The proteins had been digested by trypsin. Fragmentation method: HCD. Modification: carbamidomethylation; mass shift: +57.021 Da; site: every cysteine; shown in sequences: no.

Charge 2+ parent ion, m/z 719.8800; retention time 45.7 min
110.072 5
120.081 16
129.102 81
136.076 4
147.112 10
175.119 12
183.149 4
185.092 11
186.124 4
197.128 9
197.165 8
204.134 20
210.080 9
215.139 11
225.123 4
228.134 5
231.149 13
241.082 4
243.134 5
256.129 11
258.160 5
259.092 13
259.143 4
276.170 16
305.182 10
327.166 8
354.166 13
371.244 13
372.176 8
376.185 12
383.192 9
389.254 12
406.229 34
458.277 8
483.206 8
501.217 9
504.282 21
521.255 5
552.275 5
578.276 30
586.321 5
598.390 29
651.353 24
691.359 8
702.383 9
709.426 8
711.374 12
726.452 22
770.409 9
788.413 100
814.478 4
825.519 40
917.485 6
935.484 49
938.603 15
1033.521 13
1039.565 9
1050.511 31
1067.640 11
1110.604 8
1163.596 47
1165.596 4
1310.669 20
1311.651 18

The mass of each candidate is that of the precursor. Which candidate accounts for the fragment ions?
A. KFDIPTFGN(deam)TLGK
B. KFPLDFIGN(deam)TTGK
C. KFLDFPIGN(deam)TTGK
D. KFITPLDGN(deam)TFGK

C, sequence KFLDFPIGN(deam)TTGK.

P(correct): 0.99
Explained peaks: 788.41 [y8], 129.10 [y1-H2O], 935.48 [y9], 1163.60 [y11], 406.23 [y4], 1050.51 [y10], 578.28 [y6], 651.35 [b5], 504.28 [b4], 204.13 [y2], 1310.67 [y12], 120.08 [F immonium], 276.17 [b2], 371.24 [b3-H2O], 376.19 [internal FLD], 389.25 [b3], 711.37 [p-NH3^2+], 305.18 [y3], 147.11 [y1], 770.41 [y8-H2O], 383.19 [internal PIGN(deam)], 691.36 [y7], 258.16 [b2-H2O], 521.26 [y5], 259.14 [b2-NH3], 186.12 [y2-H2O]